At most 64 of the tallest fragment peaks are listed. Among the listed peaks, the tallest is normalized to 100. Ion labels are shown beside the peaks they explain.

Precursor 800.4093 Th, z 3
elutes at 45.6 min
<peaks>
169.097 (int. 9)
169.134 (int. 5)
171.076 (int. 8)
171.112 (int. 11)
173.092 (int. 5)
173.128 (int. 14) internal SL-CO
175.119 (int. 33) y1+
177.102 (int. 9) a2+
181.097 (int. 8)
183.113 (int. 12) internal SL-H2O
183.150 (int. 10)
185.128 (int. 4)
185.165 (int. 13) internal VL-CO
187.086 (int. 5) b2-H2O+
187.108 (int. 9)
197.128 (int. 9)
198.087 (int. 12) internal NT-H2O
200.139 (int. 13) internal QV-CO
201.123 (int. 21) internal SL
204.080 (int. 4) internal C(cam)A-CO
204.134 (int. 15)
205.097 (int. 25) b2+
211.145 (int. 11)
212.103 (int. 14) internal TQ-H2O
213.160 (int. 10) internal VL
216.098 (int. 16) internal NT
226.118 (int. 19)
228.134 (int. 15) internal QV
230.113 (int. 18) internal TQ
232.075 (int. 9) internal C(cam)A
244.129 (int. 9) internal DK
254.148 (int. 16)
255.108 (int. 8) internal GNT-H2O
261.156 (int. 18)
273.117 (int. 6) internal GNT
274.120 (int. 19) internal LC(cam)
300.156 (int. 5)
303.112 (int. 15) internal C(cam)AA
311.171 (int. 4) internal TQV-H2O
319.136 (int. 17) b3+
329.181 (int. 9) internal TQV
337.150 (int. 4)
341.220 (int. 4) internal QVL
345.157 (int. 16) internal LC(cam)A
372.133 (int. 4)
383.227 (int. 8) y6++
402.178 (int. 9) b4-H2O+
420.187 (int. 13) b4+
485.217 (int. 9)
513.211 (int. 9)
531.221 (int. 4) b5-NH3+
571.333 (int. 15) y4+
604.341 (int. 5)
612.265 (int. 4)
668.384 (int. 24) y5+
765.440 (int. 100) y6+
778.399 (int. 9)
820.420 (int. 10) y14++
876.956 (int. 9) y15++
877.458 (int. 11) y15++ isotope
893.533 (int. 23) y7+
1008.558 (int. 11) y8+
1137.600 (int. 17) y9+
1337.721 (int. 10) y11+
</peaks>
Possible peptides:
1. FGNTQVLC(cam)AASLEDKPPPWLR, probability 0.99
Theoretical neutral mass: 2398.2104 Da
Precursor mass error: -1.8 ppm
Cleavages seen: 13 of 20
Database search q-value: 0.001
Source protein: Ribonuclease PH (rph, A0A3G8M427)
Stretches of unproven order: F1-G2, Q5-V6, C8-A10, S11-L12, P18-L20

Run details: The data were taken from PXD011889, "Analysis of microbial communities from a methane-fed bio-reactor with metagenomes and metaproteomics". Sample conditions: organism: bioreactor microbial community (Methylocystis, Pseudoxanthomonas, Meiothermus); treatment: methane with selenate as electron acceptor. Digestion of the proteins employed trypsin. Fragment spectra were generated by HCD and measured on Q Exactive Plus.